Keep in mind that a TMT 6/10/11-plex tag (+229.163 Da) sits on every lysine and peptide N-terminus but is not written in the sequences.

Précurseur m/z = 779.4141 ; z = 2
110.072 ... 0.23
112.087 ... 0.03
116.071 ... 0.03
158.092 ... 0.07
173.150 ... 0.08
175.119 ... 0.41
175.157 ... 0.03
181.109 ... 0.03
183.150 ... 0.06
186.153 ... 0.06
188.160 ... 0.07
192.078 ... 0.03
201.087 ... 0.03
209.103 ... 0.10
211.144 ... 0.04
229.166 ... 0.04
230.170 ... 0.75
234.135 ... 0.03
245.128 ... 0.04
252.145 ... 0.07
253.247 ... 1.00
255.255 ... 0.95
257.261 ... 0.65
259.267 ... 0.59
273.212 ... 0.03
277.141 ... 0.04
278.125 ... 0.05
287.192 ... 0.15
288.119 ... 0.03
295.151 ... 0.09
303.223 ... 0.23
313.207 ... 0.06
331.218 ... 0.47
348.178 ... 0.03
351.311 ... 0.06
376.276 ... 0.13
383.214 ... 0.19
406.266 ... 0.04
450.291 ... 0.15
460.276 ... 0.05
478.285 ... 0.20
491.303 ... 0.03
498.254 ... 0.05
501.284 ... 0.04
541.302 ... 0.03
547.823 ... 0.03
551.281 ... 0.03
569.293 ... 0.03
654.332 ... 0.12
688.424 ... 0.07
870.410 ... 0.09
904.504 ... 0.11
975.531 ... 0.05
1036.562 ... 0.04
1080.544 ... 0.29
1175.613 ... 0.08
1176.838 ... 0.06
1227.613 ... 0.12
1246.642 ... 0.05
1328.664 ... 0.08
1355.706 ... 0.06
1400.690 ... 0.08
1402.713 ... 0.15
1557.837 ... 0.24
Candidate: TFPLSEAAEAHR
Match probability: 0.99
Other contenders: none
Modifications: only the fixed ones | Precursor error: -0.9 ppm | Matched intensity: 42% | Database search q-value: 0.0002 | Protein match: Enoyl reductase (ER) domain-containing protein (KIW84_015518, A0A9D5BR15) | Residues: 318-329 | Measured neutral mass: 1556.814 Da | Stretches of unproven order: P3-L4, S5-E6, A8-E9
Peak identities: 110.072 = imm. H, 112.087 = imm. R-NH3, 158.092 = y1-NH3, 175.119 = y1, 230.170 = intact tag, 288.119 = internal-SEA, 295.151 = y2-NH3, 303.223 = a1, 331.218 = b1, 383.214 = y3, 450.291 = a2, 460.276 = b2-H2O, 478.285 = b2, 498.254 = internal-PLSEA, 569.293 = internal-PLSEAA, 654.332 = y6, 688.424 = b4, 870.410 = y8, 904.504 = b6, 975.531 = b7, 1080.544 = y10, 1175.613 = b9, 1227.613 = y11, 1246.642 = b10

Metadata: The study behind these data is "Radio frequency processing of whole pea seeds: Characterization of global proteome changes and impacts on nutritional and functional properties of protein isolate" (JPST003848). The sample derives from Lathyrus oleraceus subsp. oleraceus. The enzyme used for digestion was trypsin. Data acquired on Q Exactive.